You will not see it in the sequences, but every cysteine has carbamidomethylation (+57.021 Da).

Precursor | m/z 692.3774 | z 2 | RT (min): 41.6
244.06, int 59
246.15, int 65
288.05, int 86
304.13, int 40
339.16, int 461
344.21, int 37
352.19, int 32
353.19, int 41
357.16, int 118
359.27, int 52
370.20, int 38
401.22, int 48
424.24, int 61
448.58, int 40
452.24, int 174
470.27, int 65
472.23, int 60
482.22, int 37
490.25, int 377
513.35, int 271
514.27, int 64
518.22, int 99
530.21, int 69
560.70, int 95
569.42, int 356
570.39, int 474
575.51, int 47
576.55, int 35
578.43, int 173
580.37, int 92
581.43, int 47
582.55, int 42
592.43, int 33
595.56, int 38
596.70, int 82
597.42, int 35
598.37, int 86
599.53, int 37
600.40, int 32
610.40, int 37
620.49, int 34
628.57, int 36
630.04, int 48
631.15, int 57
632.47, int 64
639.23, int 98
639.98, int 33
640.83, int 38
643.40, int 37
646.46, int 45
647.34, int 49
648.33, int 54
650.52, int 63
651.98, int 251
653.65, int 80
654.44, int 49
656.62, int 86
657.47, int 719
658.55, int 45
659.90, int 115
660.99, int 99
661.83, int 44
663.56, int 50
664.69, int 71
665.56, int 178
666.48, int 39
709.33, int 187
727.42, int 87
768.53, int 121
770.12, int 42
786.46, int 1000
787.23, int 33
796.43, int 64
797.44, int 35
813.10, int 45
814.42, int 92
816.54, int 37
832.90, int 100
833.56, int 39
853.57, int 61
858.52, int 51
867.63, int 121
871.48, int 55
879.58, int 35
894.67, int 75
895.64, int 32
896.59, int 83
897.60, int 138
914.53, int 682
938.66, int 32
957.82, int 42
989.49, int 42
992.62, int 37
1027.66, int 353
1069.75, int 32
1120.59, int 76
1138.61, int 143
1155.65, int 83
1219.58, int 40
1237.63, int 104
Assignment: EVQLQESGPGLVK
Assignment confidence: likely
Alternatives: EVQIQESGPGLVK [long shot]
These differ only by I and L, which have the same mass.
Neutral mass: 1382.740 Da
Peak assignments (top candidate): y2 = 246.15, b3-H2O = 339.16, b3 = 357.16, y3 = 359.27, b4-H2O = 452.24, b4 = 470.27, y5 = 513.35, y11-H2O++ = 569.42, y6 = 570.39, y11++ = 578.43, b5-H2O = 580.37, b5 = 598.37, b5 iso1 = 599.53, y7 = 657.47, y7 iso1 = 658.55, b6-H2O = 709.33, b6 = 727.42, y8-H2O = 768.53, y8 = 786.46, b7-H2O = 796.43, b7 = 814.42, b8 = 871.48, y9-H2O = 896.59, y9 = 914.53, y10 = 1027.66, b11-H2O = 1120.59, b11 = 1138.61, y11 = 1155.65, b12-H2O = 1219.58, b12 = 1237.63

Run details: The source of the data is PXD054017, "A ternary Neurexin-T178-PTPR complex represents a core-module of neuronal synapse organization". Species in the dataset: Mus musculus and Rattus norvegicus. Experimental condition: material: brain membrane fraction; treatment: affinity purification with anti-NLGN2; method: Orbitrap Elite, CID top10. The proteins underwent trypsin digestion. Fragment masses are of low resolution, good to about 0.5 m/z.